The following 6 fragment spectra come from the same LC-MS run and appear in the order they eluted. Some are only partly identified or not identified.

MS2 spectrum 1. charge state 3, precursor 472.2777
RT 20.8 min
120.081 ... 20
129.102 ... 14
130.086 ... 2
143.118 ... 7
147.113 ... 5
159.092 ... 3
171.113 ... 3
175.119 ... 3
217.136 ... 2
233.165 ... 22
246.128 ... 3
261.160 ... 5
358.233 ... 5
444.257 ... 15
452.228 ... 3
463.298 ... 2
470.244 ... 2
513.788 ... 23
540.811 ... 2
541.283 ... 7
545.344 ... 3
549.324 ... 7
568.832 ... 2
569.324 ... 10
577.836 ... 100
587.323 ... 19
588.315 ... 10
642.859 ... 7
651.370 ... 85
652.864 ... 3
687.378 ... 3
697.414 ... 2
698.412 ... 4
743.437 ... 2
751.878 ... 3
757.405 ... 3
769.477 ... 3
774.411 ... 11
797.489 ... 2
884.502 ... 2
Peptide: IFGPVARELREK - probable, 90%
Mass error: +1.4 ppm; Cleavages seen: 5 of 11; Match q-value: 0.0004; Source protein: Large ribosomal subunit protein uL14 (rplN, B2UMS9); Residues the ladder does not order: P4-E8, L9-E11
Peak annotations:
120.081	immonium F
129.102	y1-18
130.086	y1-17
143.118	internal-VA-28
147.113	y1
171.113	internal-VA
233.165	a2
261.160	b2
540.811	y9-17^2
545.344	y4
549.324	y9^2
568.832	y10-18^2
569.324	y10-17^2
577.836	y10^2
642.859	y11-17^2
651.370	y11^2
884.502	y7-17

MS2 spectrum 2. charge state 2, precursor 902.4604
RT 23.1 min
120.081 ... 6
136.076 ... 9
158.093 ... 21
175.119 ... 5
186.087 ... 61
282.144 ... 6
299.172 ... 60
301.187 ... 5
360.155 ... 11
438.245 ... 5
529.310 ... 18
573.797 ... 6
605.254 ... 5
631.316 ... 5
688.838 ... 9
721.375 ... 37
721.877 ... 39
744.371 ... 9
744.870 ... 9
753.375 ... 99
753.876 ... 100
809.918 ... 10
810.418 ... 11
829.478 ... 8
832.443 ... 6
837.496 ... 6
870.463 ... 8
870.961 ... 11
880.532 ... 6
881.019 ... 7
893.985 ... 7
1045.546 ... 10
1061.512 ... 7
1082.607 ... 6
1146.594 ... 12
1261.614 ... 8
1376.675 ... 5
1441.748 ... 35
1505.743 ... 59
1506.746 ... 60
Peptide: NAIPFDTGSPM(+15.99)KPSGIR - probable, 90%
Mass error: +4.3 ppm; Cleavages seen: 7 of 16; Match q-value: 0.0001; Source protein: Serine hydroxymethyltransferase (glyA, B2UM06); Residues the ladder does not order: N1-A2, P4-F5, G8-K12, P13-I16
Peak annotations:
120.081	immonium F
158.093	a2
175.119	y1
186.087	b2
282.144	b3-17
299.172	b3
360.155	internal-PFD
529.310	y5
573.797	y11^2
605.254	internal-PFDTGS
631.316	y12^2
721.375	y14-64^2
721.877	y14-64^2+i
744.371	y14-18^2
744.870	y14-18^2+i
753.375	y14^2
753.876	y14^2+i
809.918	y15^2
810.418	y15^2+i
837.496	y8-64
870.463	parent-64^2
870.961	parent-64^2+i
1045.546	y10
1146.594	y11
1261.614	y12
1441.748	y14-64
1505.743	y14
1506.746	y14+i

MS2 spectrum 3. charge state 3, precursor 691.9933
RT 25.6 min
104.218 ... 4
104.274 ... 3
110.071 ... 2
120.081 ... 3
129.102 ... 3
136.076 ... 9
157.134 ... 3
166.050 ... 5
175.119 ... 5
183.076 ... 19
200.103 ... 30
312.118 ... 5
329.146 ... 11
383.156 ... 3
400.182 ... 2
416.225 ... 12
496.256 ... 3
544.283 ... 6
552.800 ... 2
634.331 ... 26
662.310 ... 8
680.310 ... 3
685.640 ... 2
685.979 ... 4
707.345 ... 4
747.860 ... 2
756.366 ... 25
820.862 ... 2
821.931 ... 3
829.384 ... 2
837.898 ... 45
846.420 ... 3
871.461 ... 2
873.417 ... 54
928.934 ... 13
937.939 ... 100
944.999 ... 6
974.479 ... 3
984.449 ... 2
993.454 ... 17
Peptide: AQEAYEDYLQRYPNSAR - secure, 99%
Mass error: +1.4 ppm; Cleavages seen: 10 of 16; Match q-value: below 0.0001; Source protein: Tetratricopeptide TPR_2 repeat protein (Amuc_0610, B2UPH0); Residues the ladder does not order: A1-Q2, E6-D7, Q10-R11, P13-A16
Peak annotations:
136.076	immonium Y
175.119	y1
183.076	b2-17
200.103	b2
312.118	b3-17
329.146	b3
383.156	b4-17
400.182	b4
496.256	y8^2
544.283	y5
552.800	y9^2
634.331	y10^2
707.345	y6
747.860	y12-17^2
756.366	y12^2
829.384	y13-17^2
837.898	y13^2
846.420	y7-17
873.417	y14^2
928.934	y15-18^2
937.939	y15^2
974.479	y8-17
993.454	y16-17^2

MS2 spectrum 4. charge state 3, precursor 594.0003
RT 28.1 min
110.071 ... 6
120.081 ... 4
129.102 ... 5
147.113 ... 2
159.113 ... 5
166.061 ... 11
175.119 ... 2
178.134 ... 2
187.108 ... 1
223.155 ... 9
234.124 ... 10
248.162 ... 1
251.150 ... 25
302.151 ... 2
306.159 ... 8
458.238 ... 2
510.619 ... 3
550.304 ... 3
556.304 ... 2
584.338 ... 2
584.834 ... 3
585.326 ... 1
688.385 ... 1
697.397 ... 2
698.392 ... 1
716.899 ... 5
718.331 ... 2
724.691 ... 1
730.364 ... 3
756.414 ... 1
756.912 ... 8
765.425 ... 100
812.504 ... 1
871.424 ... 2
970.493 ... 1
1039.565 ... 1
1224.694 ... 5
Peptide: LHPGFIKLRPWEMR - probable, 90%
Mass error: +1.4 ppm; Cleavages seen: 7 of 13; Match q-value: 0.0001; Source protein: Tetratricopeptide TPR_2 repeat protein (Amuc_0025, B2UL83); Residues the ladder does not order: F5-R9, P10-E12
Peak annotations:
110.071	immonium H
120.081	immonium F
175.119	y1
223.155	a2
251.150	b2
302.151	internal-PGF
306.159	y2
510.619	y12^3
556.304	y13^3
688.385	y10^2
716.899	y11^2
718.331	y5
756.414	y12-18^2
756.912	y12-17^2
765.425	y12^2
970.493	y7-17

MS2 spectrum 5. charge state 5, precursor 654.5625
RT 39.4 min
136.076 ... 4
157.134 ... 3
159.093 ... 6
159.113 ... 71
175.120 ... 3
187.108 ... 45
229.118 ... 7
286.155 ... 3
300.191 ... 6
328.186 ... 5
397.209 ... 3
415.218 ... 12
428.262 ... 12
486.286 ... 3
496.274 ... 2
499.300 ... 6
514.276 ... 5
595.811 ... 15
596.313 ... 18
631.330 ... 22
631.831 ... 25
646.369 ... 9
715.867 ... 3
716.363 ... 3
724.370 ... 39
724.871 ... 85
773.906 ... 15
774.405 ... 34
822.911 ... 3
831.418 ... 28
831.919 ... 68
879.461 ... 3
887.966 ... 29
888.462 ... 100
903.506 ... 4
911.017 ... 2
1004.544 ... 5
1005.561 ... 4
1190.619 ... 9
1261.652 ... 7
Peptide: ALYPTFVNIGDKEPVEGTSELFVLKFKAR - uncertain, 60%
Peak annotations:
136.076	immonium Y
157.134	a2
175.120	y1
499.300	y13^3
715.867	b13-18^2
716.363	b13-17^2
724.871	b13^2
774.405	b7-18
888.462	b8-18
911.017	y16^2
Likely also present: SVLDVWAGETEKFAPGVR, charge 3, m/z 654.34; its peaks: b2 187.108, b3 300.191, b4 415.218, y4 428.262, y6 646.369, y8 903.506, y11 1190.619, y12 1261.652

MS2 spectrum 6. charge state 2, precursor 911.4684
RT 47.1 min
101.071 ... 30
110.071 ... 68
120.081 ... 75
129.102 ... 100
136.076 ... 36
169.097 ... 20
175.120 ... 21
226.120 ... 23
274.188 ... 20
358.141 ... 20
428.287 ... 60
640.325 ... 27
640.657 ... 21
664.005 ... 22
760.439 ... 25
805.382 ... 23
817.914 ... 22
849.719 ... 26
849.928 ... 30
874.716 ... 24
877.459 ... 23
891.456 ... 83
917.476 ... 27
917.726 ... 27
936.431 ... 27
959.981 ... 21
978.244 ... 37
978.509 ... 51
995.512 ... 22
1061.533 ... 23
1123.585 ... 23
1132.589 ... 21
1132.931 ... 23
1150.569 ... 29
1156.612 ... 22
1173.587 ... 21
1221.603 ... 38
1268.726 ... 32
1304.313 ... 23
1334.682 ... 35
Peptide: YPQVLATLMGPDFDVR - probable, 90%
Mass error: +5.0 ppm; Cleavages seen: 7 of 15; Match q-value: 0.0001; Source protein: Lipolytic protein G-D-S-L family (Amuc_0455, B2UNI1); Residues the ladder does not order: Y1-V4, T7-L8, G10-D14
Peak annotations:
101.071	immonium Q
120.081	immonium F
136.076	immonium Y
175.120	y1
274.188	y2
805.382	y7
936.431	y8
1150.569	y10
1221.603	y11
1334.682	y12

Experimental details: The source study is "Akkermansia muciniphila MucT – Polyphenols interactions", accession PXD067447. Material from Akkermansia muciniphila ATCC BAA-835 was analysed. Sample details: strain: MucT (ATCC BAA-835); material: cells; medium: basal medium; treatment: vehicle control; time: 21 h. Digested with trypsin. Measured on Orbitrap Exploris 480 (HCD).